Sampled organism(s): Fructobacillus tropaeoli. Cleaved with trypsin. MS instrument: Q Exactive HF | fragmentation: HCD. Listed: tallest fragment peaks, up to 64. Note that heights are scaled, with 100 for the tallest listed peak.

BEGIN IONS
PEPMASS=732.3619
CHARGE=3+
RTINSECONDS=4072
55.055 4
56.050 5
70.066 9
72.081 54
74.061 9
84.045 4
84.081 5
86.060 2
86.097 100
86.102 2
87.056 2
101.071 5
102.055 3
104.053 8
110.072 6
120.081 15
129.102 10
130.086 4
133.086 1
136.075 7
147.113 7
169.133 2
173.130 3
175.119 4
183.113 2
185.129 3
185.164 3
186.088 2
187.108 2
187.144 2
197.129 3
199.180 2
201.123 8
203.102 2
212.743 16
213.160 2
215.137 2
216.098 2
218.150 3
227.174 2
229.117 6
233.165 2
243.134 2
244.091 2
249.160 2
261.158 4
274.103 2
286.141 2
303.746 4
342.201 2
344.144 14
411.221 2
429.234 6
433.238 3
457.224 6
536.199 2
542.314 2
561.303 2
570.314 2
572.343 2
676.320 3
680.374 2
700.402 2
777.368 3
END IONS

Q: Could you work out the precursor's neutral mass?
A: Neutral mass: 2194.064 Da; formula: (m/z − 1.00728) × 3.

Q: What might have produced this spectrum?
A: LDDIITDGFDVLTTDQSQAK, almost certain

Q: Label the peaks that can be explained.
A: 147.113 y1, 74.061 y1^2, 218.150 y2, 433.238 y4, 561.303 y5, 676.320 y6, 777.368 y7, 229.117 b2, 344.144 b3, 457.224 b4, 570.314 b5, 129.102 y1-H2O, 130.086 y1-NH3, 201.123 a2, 429.234 a4, 542.314 a5, 185.164 internal VL-CO, 187.144 internal IT-CO, 197.129 internal IT-H2O, 199.180 internal II-CO, 203.102 internal TT, 213.160 internal VL, 215.137 internal IT, 216.098 internal QS, 227.174 internal II, 244.091 internal DQ, 274.103 internal TDG, 342.201 internal DII, 72.081 V immonium, 84.045 Q-NH3 immonium, 84.081 K-NH3 immonium, 86.097 L/I immonium, 101.071 Q immonium, 120.081 F immonium